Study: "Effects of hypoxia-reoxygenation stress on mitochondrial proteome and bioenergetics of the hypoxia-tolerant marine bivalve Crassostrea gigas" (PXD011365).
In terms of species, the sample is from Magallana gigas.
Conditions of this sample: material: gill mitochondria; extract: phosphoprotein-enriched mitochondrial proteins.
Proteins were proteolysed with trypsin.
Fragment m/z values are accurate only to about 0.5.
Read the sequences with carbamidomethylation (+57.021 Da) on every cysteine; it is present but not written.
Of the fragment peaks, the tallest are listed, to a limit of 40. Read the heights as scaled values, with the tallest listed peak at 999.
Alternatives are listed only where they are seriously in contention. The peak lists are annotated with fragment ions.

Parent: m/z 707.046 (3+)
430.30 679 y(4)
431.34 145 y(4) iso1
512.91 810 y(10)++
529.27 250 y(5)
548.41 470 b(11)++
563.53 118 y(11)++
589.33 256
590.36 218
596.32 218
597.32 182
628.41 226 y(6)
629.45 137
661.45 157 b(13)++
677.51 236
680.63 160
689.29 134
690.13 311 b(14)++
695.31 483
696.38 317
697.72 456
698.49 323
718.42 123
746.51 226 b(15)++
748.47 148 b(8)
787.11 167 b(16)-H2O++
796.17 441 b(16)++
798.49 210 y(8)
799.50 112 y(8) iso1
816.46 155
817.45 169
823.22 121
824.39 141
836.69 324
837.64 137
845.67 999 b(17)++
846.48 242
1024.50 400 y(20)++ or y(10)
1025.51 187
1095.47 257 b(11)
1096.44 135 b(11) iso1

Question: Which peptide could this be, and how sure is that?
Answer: AAHNIGIAMDTPEGLVVPSVK
Assignment confidence: 99%

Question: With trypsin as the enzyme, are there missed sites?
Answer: The peptide contains none.

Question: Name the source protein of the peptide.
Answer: Dihydrolipoamide acetyltransferase component of pyruvate dehydrogenase complex (A0A8W8IKB9), residues 347 to 367 (other genes whose proteins hold it: 4).

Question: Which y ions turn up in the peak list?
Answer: y4, y5, y6, y8, y10 and y11.